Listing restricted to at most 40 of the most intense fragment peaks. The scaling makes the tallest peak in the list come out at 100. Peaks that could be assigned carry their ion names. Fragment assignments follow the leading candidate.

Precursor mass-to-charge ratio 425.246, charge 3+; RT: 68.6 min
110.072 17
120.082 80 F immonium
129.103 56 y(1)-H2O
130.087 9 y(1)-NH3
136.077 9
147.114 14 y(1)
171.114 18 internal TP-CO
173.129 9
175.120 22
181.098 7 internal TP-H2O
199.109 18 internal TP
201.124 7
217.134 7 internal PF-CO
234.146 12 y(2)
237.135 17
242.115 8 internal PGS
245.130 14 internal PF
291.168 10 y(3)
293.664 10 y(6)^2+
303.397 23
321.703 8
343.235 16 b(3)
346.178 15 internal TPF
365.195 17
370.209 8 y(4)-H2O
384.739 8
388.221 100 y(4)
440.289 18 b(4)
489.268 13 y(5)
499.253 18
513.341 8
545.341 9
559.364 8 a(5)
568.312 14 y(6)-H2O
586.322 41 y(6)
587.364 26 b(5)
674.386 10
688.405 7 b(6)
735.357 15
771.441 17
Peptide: KITPFTPTPGSK
Confidence: almost certain
PTMs: none
Elemental formula: C59H96N14O17
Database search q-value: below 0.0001

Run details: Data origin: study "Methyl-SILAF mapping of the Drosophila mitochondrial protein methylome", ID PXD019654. Organism of origin: Drosophila melanogaster. The digest was prepared with trypsin. The data were collected using HCD fragmentation.